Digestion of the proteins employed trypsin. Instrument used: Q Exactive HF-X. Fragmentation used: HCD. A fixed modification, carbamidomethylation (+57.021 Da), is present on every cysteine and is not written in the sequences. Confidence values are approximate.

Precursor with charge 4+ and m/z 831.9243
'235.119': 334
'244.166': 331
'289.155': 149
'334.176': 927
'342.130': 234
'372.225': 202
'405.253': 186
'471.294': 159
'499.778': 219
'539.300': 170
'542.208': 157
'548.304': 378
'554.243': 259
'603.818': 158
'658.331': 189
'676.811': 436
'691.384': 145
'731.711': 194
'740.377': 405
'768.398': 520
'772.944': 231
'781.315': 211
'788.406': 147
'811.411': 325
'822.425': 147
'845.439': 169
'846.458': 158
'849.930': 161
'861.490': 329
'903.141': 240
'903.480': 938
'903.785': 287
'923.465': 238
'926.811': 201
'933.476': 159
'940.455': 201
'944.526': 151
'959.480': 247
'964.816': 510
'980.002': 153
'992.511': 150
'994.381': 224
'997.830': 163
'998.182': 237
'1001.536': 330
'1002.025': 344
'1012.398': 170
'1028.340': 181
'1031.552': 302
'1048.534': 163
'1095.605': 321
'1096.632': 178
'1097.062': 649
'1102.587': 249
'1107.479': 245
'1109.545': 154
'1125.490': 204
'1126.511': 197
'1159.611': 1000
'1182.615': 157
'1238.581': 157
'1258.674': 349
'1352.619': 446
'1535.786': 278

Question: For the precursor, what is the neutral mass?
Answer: It comes to 3323.668 Da, via (m/z − 1.00728) × 4.

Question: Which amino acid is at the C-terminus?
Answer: The residue is lysine (K).

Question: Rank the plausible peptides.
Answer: YGLVNADQTGLPHIFYPVDEPHGIIQATMK
Confidence in the match: 0.99

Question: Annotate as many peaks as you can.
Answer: 334.176 (b3) | 1097.062 (y19(2+)) | 768.398 (y14(2+)) | 964.816 (y26(3+)) | 740.377 (b14(2+)) | 548.304 (y10(2+)) | 861.490 (y8) | 1095.605 (y10) | 1535.786 (y14) | 923.465 (y16(2+)) | 342.130 (int DEP) | 499.778 (y9(2+)) | 926.811 (y25(3+)) | 731.711 (y19(3+)) | 658.331 (int PHIFY) | 539.300 (y10-18(2+)) | 997.830 (y27(3+)) | 1048.534 (y18(2+)) | 849.930 (y15(2+)) | 603.818 (y11-18(2+)) | 980.002 (y17(2+)) | 788.406 (y21(3+)) | 691.384 (y6)

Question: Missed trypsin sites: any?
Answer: It has none.

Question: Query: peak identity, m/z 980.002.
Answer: m/z 980.002 is assigned as y17(2+), that is, the last 17 residues (IFYPVDEPHGIIQATMK), charge 2+.

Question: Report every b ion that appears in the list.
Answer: b3 and b14.